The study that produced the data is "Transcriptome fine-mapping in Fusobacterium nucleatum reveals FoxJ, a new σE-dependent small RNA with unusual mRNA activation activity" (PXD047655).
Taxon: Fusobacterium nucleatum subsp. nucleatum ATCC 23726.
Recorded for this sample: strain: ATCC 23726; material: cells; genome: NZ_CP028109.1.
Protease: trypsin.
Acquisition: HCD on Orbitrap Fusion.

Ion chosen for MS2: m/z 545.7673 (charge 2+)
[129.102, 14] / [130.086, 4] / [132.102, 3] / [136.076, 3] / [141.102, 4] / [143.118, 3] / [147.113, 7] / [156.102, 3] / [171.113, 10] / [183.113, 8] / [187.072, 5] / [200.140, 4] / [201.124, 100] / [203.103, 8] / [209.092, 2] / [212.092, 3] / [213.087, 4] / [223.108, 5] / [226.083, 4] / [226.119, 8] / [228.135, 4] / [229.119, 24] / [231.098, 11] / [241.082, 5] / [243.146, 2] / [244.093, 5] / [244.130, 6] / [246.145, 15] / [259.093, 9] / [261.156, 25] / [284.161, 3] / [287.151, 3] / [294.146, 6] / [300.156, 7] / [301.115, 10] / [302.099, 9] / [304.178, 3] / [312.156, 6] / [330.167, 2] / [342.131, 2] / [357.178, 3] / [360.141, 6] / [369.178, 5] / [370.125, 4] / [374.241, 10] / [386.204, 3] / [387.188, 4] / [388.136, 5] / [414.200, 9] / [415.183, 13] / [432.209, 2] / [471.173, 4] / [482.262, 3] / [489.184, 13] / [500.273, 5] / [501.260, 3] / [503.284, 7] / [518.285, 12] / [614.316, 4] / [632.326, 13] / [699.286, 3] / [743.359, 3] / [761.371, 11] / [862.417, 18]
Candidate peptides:
#1 DLTEEEINK 0.99
Molecular formula: C45H75N11O20; Calculated mass: 1089.5190 Da; Precursor mass error: +1.0 ppm; Share of listed intensity explained: 65%; Bond coverage: 7 of 8; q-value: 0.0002; Protein: Small ribosomal subunit protein uS13 (rpsM, Q8RE41); Position in protein: 47-55
Identified fragments:
ion	m/z
y(1)-H2O	129.102
y(1)-NH3	130.086
y(1)	147.113
int(IN-CO)	200.140
a(2)	201.124
int(TE-CO)	203.103
int(TE-H2O)	213.087
int(IN)	228.135
b(2)	229.119
int(TE)	231.098
int(EE-H2O)	241.082
y(2)-H2O	243.146
y(2)-NH3	244.130
int(EE)	259.093
y(2)	261.156
b(3)-H2O	312.156
b(3)	330.167
int(TEE-H2O)	342.131
int(EIN)	357.178
int(TEE)	360.141
int(EEE-H2O)	370.125
y(3)	374.241
int(EEE)	388.136
int(TEEE)	489.184
y(4)	503.284
y(5)-H2O	614.316
y(5)	632.326
b(6)-H2O	699.286
y(6)-H2O	743.359
y(6)	761.371
y(7)	862.417